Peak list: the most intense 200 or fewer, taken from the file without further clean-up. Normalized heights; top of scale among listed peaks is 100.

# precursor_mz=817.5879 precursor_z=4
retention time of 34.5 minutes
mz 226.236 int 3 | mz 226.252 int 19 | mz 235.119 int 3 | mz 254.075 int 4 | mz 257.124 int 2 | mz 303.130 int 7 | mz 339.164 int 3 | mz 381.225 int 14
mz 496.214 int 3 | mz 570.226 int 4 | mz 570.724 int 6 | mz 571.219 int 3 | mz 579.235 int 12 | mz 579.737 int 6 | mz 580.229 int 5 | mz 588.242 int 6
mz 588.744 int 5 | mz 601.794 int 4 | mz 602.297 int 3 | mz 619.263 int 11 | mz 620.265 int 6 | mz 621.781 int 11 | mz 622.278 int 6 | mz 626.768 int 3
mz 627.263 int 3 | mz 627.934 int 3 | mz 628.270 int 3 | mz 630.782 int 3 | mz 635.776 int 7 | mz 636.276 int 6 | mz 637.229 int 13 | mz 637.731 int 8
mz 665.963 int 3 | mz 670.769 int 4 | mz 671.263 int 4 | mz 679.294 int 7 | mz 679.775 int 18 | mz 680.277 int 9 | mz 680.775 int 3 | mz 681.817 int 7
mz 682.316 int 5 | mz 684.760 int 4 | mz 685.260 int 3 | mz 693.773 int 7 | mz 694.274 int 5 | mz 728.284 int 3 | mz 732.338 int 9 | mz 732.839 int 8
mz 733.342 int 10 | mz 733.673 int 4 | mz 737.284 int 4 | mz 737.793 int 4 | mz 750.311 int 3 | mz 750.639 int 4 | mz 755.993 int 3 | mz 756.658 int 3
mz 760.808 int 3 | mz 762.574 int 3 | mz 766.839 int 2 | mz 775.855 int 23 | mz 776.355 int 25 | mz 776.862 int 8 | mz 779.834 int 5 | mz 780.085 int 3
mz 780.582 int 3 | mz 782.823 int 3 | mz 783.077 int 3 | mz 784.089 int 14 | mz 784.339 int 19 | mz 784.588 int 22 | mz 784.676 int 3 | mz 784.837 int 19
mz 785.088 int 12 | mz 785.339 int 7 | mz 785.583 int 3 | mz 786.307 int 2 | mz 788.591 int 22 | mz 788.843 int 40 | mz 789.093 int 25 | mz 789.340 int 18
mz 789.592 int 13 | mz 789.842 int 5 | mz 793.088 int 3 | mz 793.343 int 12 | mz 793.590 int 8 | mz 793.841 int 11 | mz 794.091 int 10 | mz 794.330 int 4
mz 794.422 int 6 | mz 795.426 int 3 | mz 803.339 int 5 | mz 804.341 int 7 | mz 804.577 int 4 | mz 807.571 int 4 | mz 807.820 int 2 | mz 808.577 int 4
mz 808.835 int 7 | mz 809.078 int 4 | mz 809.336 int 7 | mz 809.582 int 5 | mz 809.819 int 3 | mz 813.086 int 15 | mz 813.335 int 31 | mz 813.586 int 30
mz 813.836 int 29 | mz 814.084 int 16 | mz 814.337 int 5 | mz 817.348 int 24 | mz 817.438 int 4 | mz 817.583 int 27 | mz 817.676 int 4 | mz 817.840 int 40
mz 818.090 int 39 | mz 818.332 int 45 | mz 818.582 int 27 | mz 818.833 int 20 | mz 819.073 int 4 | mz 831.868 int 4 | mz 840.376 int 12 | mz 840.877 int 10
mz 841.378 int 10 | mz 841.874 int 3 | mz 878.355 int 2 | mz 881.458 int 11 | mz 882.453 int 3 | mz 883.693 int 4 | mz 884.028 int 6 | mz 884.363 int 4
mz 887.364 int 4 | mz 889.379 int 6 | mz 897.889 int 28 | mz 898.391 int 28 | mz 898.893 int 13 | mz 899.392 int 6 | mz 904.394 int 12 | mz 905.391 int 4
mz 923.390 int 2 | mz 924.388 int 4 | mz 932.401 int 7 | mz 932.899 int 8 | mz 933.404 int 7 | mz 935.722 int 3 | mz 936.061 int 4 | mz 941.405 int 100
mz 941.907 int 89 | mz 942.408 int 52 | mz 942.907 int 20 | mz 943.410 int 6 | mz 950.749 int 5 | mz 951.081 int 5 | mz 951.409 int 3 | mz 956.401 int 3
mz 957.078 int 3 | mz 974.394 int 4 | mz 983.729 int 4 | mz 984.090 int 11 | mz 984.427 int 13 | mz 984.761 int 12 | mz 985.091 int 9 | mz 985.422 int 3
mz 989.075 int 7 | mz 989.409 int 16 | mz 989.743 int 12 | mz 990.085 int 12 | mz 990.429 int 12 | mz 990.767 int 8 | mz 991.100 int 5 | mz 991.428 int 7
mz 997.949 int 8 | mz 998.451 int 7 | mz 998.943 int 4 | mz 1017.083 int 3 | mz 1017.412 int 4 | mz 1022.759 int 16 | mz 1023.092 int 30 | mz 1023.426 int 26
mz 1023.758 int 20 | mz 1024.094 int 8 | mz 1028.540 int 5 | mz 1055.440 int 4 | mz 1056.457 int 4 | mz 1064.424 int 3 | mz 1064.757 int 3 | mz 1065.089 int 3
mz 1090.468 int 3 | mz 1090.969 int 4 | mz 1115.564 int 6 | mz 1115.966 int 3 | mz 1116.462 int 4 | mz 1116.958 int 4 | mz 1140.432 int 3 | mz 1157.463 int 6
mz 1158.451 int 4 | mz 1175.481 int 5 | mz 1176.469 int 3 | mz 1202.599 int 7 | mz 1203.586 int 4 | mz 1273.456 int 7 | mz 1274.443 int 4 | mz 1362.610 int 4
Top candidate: SNTC[Carbamidomethyl]RPSTS[Phospho]SDISDESTC[Carbamidomethyl]SSFSGNNKPHK
Confidence in the match: 55%
Alternatives: SNTC[Carbamidomethyl]RPSTSS[Phospho]DISDESTC[Carbamidomethyl]SSFSGNNKPHK (confidence 40%)
Too few site-determining ions to place the modification firmly.
Peak identities, taking the likeliest candidate: 235.12 = internal PH, 303.13 = b(3), 381.23 = y(3), 588.24 = b(11)-H3PO4(2+), 588.74 = b(11)-H3PO4(2+)+i, 601.79 = y(11)(2+), 602.30 = y(11)(2+)+i, 619.26 = b(5), 620.27 = b(5)+i, 627.93 = y(17)(3+), 628.27 = y(17)(3+)+i, 637.23 = b(11)(2+), 637.73 = b(11)(2+)+i, 681.82 = y(12)(2+), 682.32 = y(12)(2+)+i, 684.76 = b(12)-H2O(2+), 685.26 = b(12)-H2O(2+)+i, 693.77 = b(12)(2+), 694.27 = b(12)(2+)+i, 728.28 = b(13)-H2O(2+), 732.34 = y(13)(2+), 732.84 = y(13)(2+)+i, 733.34 = y(13)(2+)+2i, 737.28 = b(13)(2+), 775.86 = y(14)(2+), 776.36 = y(14)(2+)+i, 776.86 = y(14)(2+)+2i, 793.09 = parent-H3PO4(4+), 793.34 = parent-H3PO4(4+)+i, 793.59 = parent-H3PO4(4+)+2i, 793.84 = parent-H3PO4(4+)+3i, 803.34 = b(7), 813.09 = parent-H2O(4+), 813.34 = parent-NH3(4+), 813.59 = parent-NH3(4+)+i, 813.84 = parent-NH3(4+)+2i, 814.08 = parent-NH3(4+)+3i, 817.58 = parent(4+), 817.84 = parent(4+)+i, 818.09 = parent(4+)+2i, 831.87 = y(15)-NH3(2+), 840.38 = y(15)(2+), 840.88 = y(15)(2+)+i, 841.38 = y(15)(2+)+2i, 841.87 = y(15)(2+)+3i, 881.46 = y(8), 882.45 = y(8)+i, 883.69 = y(24)(3+), 884.03 = y(24)(3+)+i, 884.36 = y(24)(3+)+2i, 887.36 = b(8)-NH3, 889.38 = y(16)-NH3(2+), 897.89 = y(16)(2+), 898.39 = y(16)(2+)+i, 898.89 = y(16)(2+)+2i, 899.39 = y(16)(2+)+3i, 904.39 = b(8), 905.39 = b(8)+i, 932.40 = y(17)-H2O(2+), 932.90 = y(17)-H2O(2+)+i, 933.40 = y(17)-H2O(2+)+2i, 935.72 = y(25)(3+), 936.06 = y(25)(3+)+i, 941.41 = y(17)(2+), 941.91 = y(17)(2+)+i, 942.41 = y(17)(2+)+2i, 942.91 = y(17)(2+)+3i, 989.08 = y(26)(3+), 989.41 = y(26)(3+)+i, 989.74 = y(26)(3+)+2i, 990.09 = y(26)(3+)+3i, 997.95 = y(18)(2+), 998.45 = y(18)(2+)+i, 1022.76 = y(27)(3+), 1023.09 = y(27)(3+)+i, 1023.43 = y(27)(3+)+2i, 1023.76 = y(27)(3+)+3i, 1090.47 = y(20)-NH3(2+), 1090.97 = y(20)-NH3(2+)+i, 1115.56 = y(10), 1175.48 = b(11)-H3PO4, 1202.60 = y(11), 1273.46 = b(11), 1362.61 = y(12)

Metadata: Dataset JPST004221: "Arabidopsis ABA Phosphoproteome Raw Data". Organism: Arabidopsis thaliana. Recorded for this sample: strain: Col-0; genotype: wild type; material: shoot; treatment: abscisic acid (ABA); dose: 50 µM; time: 90 min; extract: phosphopeptide enrichment (HAMMOC). The proteins had been digested by trypsin. MS instrument: Q Exactive | fragmentation: HCD.